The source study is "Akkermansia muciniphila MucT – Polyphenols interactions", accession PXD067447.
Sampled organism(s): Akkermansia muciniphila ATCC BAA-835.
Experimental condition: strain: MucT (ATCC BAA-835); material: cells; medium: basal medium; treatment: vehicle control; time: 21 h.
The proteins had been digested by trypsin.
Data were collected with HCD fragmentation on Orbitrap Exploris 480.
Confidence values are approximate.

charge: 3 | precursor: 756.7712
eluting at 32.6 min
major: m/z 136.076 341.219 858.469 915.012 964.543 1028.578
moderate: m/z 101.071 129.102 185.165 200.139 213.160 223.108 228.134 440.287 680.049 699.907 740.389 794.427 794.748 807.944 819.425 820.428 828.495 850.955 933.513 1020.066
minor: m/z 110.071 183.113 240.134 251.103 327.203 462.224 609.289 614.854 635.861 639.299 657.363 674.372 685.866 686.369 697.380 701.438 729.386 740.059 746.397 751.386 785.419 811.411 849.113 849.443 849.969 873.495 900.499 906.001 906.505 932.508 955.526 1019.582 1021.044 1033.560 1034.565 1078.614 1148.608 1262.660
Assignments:
- 101.071: Q immonium
- 129.102: y1-H2O
- 185.165: a2
- 200.139: internal VQ-CO
- 213.160: b2
- 228.134: internal VQ
- 327.203: internal VQV
- 341.219: b3
- 440.287: b4
- 614.854: y10++
- 699.907: y12++
- 701.438: y5
- 807.944: y14++
- 858.469: y15++
- 873.495: y7
- 906.001: y16-H2O++
- 906.505: y16-NH3++
- 915.012: y16++
- 964.543: y17++
- 1020.066: y18-NH3++
- 1028.578: y18++
Top candidate: IVQVITTDGILIEGDLRREK
ID confidence: 0.90
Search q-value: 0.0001; From protein: Small ribosomal subunit protein uS13 (rpsM, B2UNG5); Residues: 56-75; Order taken from the database: I1-V2, T7-D8, G9-I10, L11-E13, G14-D15, L16-K20
Probably co-isolated: SYNNTLPIFGEEK/2 at m/z 756.38, with b2 251.103, y5 609.289, y7 819.425, y8 932.508, y9 1033.560